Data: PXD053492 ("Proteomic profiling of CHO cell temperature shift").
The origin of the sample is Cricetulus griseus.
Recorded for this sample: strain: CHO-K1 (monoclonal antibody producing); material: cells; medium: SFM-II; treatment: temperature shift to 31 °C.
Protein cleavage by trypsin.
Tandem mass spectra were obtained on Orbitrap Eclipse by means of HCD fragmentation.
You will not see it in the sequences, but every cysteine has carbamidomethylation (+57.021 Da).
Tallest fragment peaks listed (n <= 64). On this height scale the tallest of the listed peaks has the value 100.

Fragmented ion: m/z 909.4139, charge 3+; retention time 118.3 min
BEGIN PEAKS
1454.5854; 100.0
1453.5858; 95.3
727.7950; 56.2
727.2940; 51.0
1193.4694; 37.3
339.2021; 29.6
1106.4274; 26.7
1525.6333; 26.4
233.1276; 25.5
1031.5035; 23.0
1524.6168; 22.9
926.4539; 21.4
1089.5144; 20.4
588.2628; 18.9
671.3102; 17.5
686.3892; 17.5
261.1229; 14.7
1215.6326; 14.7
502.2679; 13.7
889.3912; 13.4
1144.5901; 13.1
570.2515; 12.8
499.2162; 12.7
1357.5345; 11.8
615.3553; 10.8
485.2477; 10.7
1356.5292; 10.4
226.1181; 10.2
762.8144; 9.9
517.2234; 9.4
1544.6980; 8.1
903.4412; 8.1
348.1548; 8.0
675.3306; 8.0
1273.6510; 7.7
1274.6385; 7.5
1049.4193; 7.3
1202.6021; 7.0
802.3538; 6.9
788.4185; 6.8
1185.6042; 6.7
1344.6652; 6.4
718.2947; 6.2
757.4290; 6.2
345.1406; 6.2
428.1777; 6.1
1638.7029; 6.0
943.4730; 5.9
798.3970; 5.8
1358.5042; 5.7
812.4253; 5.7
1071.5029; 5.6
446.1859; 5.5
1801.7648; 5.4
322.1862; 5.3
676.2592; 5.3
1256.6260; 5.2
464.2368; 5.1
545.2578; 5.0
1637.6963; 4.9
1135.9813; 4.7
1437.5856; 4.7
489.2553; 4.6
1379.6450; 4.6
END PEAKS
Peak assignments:
  226.1181 b3-H2O
  233.1276 int. PY-CO
  261.1229 int. PY
  322.1862 y2
  339.2021 int. PLQ
  345.1406 int. ASDA
  348.1548 int. PYS
  428.1777 b5-H2O
  446.1859 b5
  485.2477 y3
  499.2162 b6-H2O
  502.2679 int. PLQY
  517.2234 b6
  570.2515 b7-H2O
  588.2628 b7
  671.3102 y5
  686.3892 int. PLQYLA
  718.2947 y12-H2O^2
  727.2940 y12^2
  727.7950 y12^2+i
  762.8144 y13^2
  798.3970 b9
  802.3538 y6
  889.3912 y7
  926.4539 b10
  1049.4193 y8
  1071.5029 b11-H2O
  1089.5144 b11
  1106.4274 y9
  1193.4694 y10
  1202.6021 b12
  1256.6260 b13-NH3
  1273.6510 b13
  1356.5292 y11
  1357.5345 y11+i
  1453.5858 y12
  1454.5854 y12+i
  1524.6168 y13
  1525.6333 y13+i
  1637.6963 y14
  1638.7029 y14+i
Proposed sequence: ATASDAAPLQYLAPYSGCSMGEYFR
Confidence in the match: near certain, 99%
Modifications: only the fixed ones; Calculated monoisotopic mass: 2725.2152 Da; Error: +1.7 ppm; Share of listed intensity explained: 82%; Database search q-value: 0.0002; Precursor neutral mass: 2725.220 Da